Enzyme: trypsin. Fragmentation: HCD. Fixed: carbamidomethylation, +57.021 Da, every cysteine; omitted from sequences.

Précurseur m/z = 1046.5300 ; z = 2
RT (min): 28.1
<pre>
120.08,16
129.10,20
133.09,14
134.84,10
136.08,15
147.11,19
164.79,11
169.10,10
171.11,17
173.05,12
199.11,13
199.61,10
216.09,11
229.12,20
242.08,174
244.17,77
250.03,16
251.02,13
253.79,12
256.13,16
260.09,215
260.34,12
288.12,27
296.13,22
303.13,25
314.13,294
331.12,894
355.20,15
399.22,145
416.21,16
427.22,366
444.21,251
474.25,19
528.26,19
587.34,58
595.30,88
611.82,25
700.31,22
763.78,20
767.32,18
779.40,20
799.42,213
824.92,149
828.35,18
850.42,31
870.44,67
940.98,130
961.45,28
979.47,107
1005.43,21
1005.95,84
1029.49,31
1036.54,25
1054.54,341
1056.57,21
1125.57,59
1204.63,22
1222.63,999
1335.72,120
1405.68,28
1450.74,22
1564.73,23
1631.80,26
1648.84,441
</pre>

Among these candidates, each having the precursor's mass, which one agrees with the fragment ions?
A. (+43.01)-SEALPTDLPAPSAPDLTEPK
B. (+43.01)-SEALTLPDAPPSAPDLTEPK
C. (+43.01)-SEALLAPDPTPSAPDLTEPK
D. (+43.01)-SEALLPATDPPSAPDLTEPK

Answer: A ((+43.01)-SEALPTDLPAPSAPDLTEPK).

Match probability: 99%
Peak identities:
ion	m/z
y1-H2O	129.10
y1	147.11
internal PA	169.10
internal PT-CO	171.11
internal PT	199.11
internal DL	229.12
b2-H2O	242.08
y2	244.17
internal APS	256.13
b2	260.09
internal PTD-H2O	296.13
a3	303.13
internal PTD	314.13
b3	331.12
y3-H2O	355.20
a4	416.21
internal LPTD	427.22
b4	444.21
y4	474.25
y5	587.34
internal PTDLPA	595.30
y12^2	611.82
y7	799.42
y16^2	824.92
y10-H2O	1036.54
y10	1054.54
y11	1125.57
y12	1222.63
y13	1335.72
y14	1450.74
y16-NH3	1631.80
y16	1648.84